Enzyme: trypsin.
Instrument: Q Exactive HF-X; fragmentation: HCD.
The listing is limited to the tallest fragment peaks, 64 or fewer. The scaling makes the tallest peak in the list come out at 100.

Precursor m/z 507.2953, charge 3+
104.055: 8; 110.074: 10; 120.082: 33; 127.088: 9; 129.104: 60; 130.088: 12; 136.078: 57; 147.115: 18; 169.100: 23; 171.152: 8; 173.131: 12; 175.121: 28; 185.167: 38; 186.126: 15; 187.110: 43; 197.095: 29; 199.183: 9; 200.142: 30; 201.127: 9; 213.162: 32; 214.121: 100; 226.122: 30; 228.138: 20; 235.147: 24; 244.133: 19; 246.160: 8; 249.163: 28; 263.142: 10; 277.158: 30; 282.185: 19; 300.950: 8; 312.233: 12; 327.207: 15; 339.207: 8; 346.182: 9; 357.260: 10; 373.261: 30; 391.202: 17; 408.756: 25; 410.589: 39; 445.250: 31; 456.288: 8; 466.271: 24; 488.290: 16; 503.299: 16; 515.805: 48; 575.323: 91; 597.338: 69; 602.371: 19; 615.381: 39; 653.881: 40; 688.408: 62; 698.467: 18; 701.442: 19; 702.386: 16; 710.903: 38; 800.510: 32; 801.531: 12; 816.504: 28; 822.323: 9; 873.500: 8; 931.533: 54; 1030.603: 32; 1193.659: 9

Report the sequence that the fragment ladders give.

The precursor, m/z 507.2953 with charge state 3+, has neutral mass 1518.864 Da.

y series | from C-terminus | start H2O + H+ (19.018):
y1 175.121: +156.103 = R
y3 373.261: +198.140 = maybe V + V
y4 488.290: +115.029 = D
y5 575.323: +87.033 = S
y6 688.408: +113.085 = L/I
y7 816.504: +128.096 = K
y8 931.533: +115.029 = D
y9 1030.603: +99.070 = V
y10 1193.659: +163.056 = Y
Step from the last y ion to MH+: 326.21 = a stretch of undetermined residues

b ions: N-terminus first, starting mass one proton (1.007):
b2 214.121: +213.114 = tentatively G + R, or N + V, order unknown
b3 327.207: +113.086 = L/I

What the steps support is <gap 213.114>LYVDKLSD<gap 198.140>R; they leave the rest open. L stands for leucine or isoleucine, which have the same mass.

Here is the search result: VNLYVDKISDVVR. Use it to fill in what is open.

Gap 213.114 -> VN (213.111)
Gap 198.140 -> VV (198.137)
Whole peptide: calculated 1518.841 Da, measured 1518.864.

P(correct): 0.99
Fragment annotation:
136.078,Imm-Y
173.131,IS-CO internal
175.121,y1
186.126,a2
197.095,b2-NH3
200.142,NL-CO internal
201.127,IS internal
214.121,b2
228.138,NL internal
235.147,YV-CO internal
244.133,DK internal
249.163,LY-CO internal
263.142,YV internal
277.158,LY internal
327.207,b3
373.261,y3
391.202,NLY internal
408.756,y7^2+
456.288,VDKI internal
466.271,y8^2+
488.290,y4
515.805,y9^2+
575.323,y5
597.338,y10^2+
653.881,y11^2+
688.408,y6
702.386,y12-NH3^2+
710.903,y12^2+
816.504,y7
931.533,y8
1030.603,y9
1193.659,y10